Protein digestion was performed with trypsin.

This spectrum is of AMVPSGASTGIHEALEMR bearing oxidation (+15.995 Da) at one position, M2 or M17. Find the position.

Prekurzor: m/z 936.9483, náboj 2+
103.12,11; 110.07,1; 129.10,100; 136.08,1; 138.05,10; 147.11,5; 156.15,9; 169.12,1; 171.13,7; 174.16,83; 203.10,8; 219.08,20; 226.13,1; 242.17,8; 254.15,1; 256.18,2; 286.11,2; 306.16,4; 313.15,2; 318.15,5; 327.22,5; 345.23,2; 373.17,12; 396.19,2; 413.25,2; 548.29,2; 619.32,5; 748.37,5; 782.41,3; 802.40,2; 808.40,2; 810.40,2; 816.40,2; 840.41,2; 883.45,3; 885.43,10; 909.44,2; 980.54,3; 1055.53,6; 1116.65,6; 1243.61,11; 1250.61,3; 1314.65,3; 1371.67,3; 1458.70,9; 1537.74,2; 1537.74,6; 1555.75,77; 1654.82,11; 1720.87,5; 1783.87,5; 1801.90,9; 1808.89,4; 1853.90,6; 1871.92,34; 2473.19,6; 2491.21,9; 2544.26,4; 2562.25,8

The site is M2: AM[+15.9949]VPSGASTGIHEALEMR. A modification at M2 accounts for b2 at 219.08, y11 at 1243.61 and y15 at 1555.75, whereas one at M17 does not.

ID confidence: 99%
Ion assignments: 110.07 imm. H, 219.08 b2, 254.15 b3-CH4SO, 306.16 y2, 313.15 PSGA internal, 318.15 b3, 548.29 y4, 619.32 y5, 748.37 y6, 885.43 y7, 1055.53 y9, 1243.61 y11, 1314.65 y12, 1371.67 y13, 1458.70 y14, 1537.74 y15-H2O, 1555.75 y15, 1654.82 y16